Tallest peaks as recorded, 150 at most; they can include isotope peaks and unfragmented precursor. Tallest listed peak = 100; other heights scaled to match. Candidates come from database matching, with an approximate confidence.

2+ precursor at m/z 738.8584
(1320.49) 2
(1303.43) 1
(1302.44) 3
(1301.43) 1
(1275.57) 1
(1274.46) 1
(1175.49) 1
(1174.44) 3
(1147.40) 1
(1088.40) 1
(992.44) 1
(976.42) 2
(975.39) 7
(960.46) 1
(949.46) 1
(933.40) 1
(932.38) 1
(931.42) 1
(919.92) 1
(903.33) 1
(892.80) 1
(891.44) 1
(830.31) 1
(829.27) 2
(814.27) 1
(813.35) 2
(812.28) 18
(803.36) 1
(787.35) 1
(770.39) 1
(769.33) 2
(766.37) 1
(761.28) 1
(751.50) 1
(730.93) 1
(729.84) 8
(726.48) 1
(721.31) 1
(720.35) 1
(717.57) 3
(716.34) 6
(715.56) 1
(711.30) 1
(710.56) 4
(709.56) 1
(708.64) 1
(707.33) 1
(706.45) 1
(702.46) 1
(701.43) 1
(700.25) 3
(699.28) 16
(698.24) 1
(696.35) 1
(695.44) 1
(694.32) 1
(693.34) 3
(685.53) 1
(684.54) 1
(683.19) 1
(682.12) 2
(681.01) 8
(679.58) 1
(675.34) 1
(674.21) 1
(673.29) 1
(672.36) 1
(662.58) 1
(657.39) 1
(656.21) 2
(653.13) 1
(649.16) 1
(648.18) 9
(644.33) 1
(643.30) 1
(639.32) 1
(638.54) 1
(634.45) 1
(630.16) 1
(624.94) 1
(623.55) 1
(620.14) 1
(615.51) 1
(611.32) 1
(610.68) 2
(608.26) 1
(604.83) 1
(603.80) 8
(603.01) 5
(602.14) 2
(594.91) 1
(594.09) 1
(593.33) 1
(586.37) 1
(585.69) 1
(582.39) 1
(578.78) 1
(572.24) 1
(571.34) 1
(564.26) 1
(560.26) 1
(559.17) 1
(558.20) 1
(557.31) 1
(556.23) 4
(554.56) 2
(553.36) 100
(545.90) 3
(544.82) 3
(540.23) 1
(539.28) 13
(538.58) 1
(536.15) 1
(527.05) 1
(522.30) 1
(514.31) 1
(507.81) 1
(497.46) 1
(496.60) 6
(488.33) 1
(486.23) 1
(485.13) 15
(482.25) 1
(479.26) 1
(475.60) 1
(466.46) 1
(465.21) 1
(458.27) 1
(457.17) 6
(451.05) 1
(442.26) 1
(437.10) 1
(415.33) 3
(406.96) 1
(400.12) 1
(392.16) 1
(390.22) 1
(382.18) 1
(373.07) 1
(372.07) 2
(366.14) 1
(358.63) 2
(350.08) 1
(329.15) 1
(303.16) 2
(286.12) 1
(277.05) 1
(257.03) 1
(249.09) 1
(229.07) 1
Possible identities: {"C[+39.9949]LDLYLC[+57.0215]PRQR": 0.75}
Observed mass: 1475.702 Da
Assignments:
415.33	y6^2+
457.17	a4
485.13	b4
486.23	b4 M+1
496.60	y7^2+
539.28	y4-NH3
540.23	y4-NH3 M+1
553.36	y8^2+
556.23	y4
557.31	y4 M+1
610.68	y9^2+
648.18	b5
649.16	b5 M+1
699.28	y5-NH3
700.25	y5-NH3 M+1
716.34	y5
729.84	precursor-H2O^2+
812.28	y6-NH3
813.35	y6-NH3 M+1
829.27	y6
830.31	y6 M+1
975.39	y7-NH3
976.42	y7-NH3 M+1
1174.44	b9
1175.49	b9 M+1
1302.44	b10
1303.43	b10 M+1

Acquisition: Sample conditions: run type: standard; material: synthetic tryptic peptide pool. The measurements used Orbitrap Fusion ETD as the mass spectrometer and CID for fragmentation. Fragment tolerance: 0.5 m/z. Source: synthetic peptides.